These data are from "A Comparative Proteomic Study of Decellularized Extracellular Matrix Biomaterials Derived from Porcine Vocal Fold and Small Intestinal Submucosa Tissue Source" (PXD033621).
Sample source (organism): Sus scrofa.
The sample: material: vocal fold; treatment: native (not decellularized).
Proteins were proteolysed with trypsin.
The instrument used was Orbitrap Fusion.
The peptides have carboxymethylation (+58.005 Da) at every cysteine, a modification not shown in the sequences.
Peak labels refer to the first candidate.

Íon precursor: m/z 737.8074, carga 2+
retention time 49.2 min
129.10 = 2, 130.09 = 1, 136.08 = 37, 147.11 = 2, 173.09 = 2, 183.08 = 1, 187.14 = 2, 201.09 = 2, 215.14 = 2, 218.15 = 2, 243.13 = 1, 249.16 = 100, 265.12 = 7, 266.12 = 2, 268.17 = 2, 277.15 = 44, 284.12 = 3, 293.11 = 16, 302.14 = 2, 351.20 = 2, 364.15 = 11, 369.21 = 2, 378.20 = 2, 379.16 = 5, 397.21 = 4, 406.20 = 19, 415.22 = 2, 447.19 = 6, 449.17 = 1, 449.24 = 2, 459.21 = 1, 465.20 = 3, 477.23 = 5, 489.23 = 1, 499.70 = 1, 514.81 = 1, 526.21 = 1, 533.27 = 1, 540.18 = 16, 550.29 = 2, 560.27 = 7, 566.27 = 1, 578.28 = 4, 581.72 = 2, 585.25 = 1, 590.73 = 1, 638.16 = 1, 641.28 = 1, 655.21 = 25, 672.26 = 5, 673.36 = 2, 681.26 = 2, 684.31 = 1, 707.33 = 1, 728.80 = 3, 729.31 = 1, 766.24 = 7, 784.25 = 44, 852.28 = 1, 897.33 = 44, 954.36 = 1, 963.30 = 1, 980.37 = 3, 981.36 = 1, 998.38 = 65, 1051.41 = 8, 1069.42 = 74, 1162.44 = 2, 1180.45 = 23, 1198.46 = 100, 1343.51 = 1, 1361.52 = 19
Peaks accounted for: y1 at 147.11, y2 at 218.15, y3 at 379.16, y4 at 540.18, y5 at 655.21, y6 at 784.25, y7 at 897.33, y7²⁺ at 449.17, y8 at 998.38, y8²⁺ at 499.70, y9 at 1069.42, y10 at 1198.46, y11 at 1361.52, y11²⁺ at 681.26, b2 at 277.15, b3 at 406.20, b4 at 477.23, b5 at 578.28, y1-H2O at 129.10, y1-NH3 at 130.09, y6-H2O at 766.24, y8-H2O at 980.37, y8-NH3 at 981.36, y9-H2O at 1051.41, y9-H2O²⁺ at 526.21, y10-H2O at 1180.45, y10-H2O²⁺ at 590.73, y11-H2O at 1343.51, y11-H2O²⁺ at 672.26, b5-H2O at 560.27, b6-H2O at 673.36, a2 at 249.16, a3 at 378.20, a4 at 449.24, a5 at 550.29, parent-H2O²⁺ at 728.80, int AT at 173.09, int EA-H2O at 183.08, int TL-CO at 187.14, int EA at 201.09, int TL at 215.14, int LE at 243.13, int YE-CO at 265.12, int EAT-H2O at 284.12, int YE at 293.11, int EAT at 302.14, int YEA at 364.15, int EATL at 415.22, int YEAT at 465.20, Imm-Y at 136.08
Plausible peptides:
  IYEATLEDCCAK [50%]
  LYEATLEDCCAK [50%]
Observed mass: 1473.600 Da